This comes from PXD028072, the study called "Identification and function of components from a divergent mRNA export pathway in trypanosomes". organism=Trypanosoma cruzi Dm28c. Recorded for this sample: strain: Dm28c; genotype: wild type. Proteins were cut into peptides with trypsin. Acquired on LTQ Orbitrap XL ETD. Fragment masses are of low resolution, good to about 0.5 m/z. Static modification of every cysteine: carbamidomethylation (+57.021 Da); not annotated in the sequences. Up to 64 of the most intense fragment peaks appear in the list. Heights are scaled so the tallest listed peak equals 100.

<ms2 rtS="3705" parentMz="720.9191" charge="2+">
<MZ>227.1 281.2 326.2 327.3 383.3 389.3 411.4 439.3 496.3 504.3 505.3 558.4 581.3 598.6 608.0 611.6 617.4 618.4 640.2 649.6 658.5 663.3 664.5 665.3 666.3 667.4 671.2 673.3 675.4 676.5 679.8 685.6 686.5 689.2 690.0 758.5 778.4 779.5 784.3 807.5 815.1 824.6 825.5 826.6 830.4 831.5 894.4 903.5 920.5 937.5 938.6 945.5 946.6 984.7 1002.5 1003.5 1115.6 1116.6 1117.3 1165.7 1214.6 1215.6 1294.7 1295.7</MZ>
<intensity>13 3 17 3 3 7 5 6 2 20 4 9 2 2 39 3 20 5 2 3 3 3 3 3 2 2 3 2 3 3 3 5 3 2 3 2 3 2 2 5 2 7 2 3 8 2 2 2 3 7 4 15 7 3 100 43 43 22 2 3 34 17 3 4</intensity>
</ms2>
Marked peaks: 389.3 y3 +LEK, 504.3 y4 +D, 617.4 y5 +I, 830.4 y7 +NV, 945.5 y8 +D, 1002.5 y9 +G, 1115.6 y10 +I, 558.4 y10 2+, 1214.6 y11 +V, 608.0 y11 2+, 664.5 y12 2+ +I, 227.1 b2 +LI, 326.2 b3 +V, 439.3 b4 +I, 496.3 b5 +G, 824.6 b8 +DNV, 937.5 b9 +I, 1165.7 b11 +DL, 1294.7 b12 +E, 807.5 b8-NH3, 920.5 b9-NH3, 411.4 a4, 505.3 y4 iso1, 618.4 y5 iso1, 825.5 b8 iso1, 831.5 y7 iso1, 938.6 b9 iso1, 946.6 y8 iso1, 1003.5 y9 iso1, 1116.6 y10 iso1, 1215.6 y11 iso1
Peptide: LIVIGDNVIDLEK
Estimated confidence: 99%
PTMs: none | Monoisotopic mass: 1439.8235 Da | Taxon: Trypanosoma cruzi | Order not fixed by the main ion series: N7-V8